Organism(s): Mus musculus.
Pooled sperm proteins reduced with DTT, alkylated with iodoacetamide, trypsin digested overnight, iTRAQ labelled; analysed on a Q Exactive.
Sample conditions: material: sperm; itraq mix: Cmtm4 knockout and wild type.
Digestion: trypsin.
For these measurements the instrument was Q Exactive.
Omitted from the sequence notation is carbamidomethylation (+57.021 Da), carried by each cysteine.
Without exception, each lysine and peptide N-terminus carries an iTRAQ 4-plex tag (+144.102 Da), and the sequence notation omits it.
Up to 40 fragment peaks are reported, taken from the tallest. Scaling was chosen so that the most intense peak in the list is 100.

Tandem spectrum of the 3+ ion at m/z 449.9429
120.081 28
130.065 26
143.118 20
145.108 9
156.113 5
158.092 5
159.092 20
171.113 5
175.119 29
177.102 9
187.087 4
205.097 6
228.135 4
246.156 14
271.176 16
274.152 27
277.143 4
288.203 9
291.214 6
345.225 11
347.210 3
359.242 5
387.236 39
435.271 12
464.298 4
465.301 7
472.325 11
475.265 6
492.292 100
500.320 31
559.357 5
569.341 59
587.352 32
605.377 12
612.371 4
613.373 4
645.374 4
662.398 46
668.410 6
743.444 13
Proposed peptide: ELLSVGLGFLR, probability 0.99
Mods: only the fixed ones
Error: +1.9 ppm
Source protein: Protein LYRIC (Mtdh, Q80WJ7)
Location: 23-33
Protein's organism: Mus musculus
Measured neutral mass: 1346.807 Da
Order not shown by the fragments: none
Identified fragments:
120.081 28 immonium F
130.065 26 n/a
143.118 20 internal-GL-CO
145.108 9 cleaved tag
156.113 5 n/a
158.092 5 y1-NH3
159.092 20 n/a
171.113 5 internal-GL
175.119 29 y1
177.102 9 internal-GF-CO
187.087 4 n/a
205.097 6 internal-GF
228.135 4 internal-GLG
246.156 14 a1
271.176 16 y2-NH3
274.152 27 b1
277.143 4 n/a
288.203 9 y2
291.214 6 n/a
345.225 11 n/a
347.210 3 n/a
359.242 5 a2
387.236 39 b2
435.271 12 y3
464.298 4 n/a
465.301 7 n/a
472.325 11 a3
475.265 6 y4-NH3
492.292 100 y4
500.320 31 b3
559.357 5 a4
569.341 59 b4-H2O
587.352 32 b4
605.377 12 y5
612.371 4 n/a
613.373 4 n/a
645.374 4 y6-NH3
662.398 46 y6
668.410 6 b5-H2O
743.444 13 b6